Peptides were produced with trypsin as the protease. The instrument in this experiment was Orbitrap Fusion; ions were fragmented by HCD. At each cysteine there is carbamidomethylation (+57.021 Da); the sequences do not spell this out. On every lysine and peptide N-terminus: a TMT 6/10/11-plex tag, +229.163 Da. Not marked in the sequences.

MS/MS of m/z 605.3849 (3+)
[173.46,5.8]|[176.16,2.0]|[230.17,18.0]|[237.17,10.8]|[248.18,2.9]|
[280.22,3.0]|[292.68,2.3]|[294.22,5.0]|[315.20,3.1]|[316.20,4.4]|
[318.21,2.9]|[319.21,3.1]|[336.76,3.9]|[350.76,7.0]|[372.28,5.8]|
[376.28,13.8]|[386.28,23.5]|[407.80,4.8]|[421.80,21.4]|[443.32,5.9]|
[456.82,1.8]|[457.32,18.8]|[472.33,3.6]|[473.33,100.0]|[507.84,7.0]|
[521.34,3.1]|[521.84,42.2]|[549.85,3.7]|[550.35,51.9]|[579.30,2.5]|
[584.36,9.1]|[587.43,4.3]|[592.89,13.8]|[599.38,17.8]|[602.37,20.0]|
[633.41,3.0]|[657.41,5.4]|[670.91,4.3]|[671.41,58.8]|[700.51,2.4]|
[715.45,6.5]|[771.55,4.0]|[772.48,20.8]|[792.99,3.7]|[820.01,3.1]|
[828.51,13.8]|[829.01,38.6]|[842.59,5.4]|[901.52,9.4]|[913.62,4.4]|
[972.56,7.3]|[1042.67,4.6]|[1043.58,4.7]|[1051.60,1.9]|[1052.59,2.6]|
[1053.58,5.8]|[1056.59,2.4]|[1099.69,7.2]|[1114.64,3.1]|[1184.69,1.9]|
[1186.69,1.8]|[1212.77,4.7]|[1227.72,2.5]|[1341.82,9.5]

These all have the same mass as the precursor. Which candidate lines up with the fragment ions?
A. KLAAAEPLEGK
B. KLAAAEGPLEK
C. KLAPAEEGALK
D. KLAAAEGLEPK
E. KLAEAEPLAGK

It's D: KLAAAEGLEPK.

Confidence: 99%
Peaks accounted for:
473.33,y2
671.41,b9²⁺
550.35,b7²⁺
521.84,b6²⁺
386.28,b3²⁺
421.80,b4²⁺
772.48,y5
602.37,y3
457.32,b5²⁺
230.17,intact tag
599.38,prec-H2O³⁺
376.28,y1
237.17,y2²⁺
1341.82,b9
901.52,y6
584.36,y3-H2O
972.56,y7
1099.69,b7
350.76,b2²⁺
715.45,y4
842.59,b4
294.22,b1²⁺
1212.77,b8
1042.67,b6
913.62,b5
587.43,b1
771.55,b3
1114.64,y9
1227.72,y10
700.51,b2
292.68,y3-H2O²⁺